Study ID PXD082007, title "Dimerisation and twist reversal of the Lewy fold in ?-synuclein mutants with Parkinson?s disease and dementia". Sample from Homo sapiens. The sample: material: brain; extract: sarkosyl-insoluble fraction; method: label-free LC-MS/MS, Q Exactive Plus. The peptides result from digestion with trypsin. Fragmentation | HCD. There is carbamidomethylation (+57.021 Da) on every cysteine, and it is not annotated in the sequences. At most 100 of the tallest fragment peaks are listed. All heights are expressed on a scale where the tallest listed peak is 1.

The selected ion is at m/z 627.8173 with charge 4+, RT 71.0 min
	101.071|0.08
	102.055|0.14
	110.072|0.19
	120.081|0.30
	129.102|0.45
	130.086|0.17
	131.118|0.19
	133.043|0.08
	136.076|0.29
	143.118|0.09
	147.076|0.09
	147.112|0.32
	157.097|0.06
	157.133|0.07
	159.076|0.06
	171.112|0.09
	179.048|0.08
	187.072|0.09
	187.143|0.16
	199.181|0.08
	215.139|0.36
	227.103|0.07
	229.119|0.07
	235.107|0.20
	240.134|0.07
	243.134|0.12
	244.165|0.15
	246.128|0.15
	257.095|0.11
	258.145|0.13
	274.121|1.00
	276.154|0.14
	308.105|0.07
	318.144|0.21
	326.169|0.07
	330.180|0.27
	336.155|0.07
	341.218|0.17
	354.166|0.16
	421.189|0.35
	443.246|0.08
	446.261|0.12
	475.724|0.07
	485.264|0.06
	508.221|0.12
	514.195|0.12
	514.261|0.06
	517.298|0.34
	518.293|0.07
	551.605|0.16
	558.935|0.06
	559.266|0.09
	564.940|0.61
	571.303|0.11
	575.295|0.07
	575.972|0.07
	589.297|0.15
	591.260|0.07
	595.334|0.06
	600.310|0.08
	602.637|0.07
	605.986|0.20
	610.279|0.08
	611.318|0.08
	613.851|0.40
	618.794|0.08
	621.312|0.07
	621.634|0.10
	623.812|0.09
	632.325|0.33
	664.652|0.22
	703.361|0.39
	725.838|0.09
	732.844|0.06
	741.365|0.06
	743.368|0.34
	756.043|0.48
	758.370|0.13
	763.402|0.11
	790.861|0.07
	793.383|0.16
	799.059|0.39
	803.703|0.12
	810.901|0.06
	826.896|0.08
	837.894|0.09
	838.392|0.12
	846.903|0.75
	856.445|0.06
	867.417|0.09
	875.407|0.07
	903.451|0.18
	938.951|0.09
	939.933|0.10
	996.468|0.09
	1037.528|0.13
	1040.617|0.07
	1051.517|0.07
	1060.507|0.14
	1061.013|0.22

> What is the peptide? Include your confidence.
IETQRDIHQRANDDLADAGLEK, confident

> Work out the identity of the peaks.
m/z 147.112: y1
m/z 276.154: y2
m/z 446.261: y4
m/z 517.298: y5
m/z 632.325: y6
m/z 703.361: y7
m/z 758.370: y14++
m/z 826.896: y15++
m/z 551.605: y15+++
m/z 589.297: y16+++
m/z 756.043: y20+++
m/z 799.059: y21+++
m/z 243.134: b2
m/z 743.368: b6
m/z 856.445: b7
m/z 846.903: b14++
m/z 564.940: b14+++
m/z 903.451: b15++
m/z 602.637: b15+++
m/z 996.468: b17++
m/z 664.652: b17+++
m/z 1060.507: b19++
m/z 129.102: y1-H2O
m/z 130.086: y1-NH3
m/z 258.145: y2-H2O
m/z 326.169: b3-H2O
m/z 611.318: b5-NH3
m/z 837.894: b14-H2O++
m/z 838.392: b14-NH3++
m/z 1051.517: b19-H2O++
m/z 215.139: a2
m/z 143.118: int(GL-CO)
m/z 159.076: int(AD-CO)
m/z 171.112: int(GL)
m/z 187.072: int(AD)
m/z 229.119: int(DI)
m/z 101.071: immonium Q
m/z 102.055: immonium E
m/z 110.072: immonium H
m/z 1061.013: b19++ isotope

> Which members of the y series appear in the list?
y1, y2, y4, y5, y6, y7, y14, y15, y16, y20 and y21.

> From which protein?
Ras-related GTP-binding protein C (RRAGC, Q9HB90), residues 189 to 210; it is shared, with other genes numbering 1.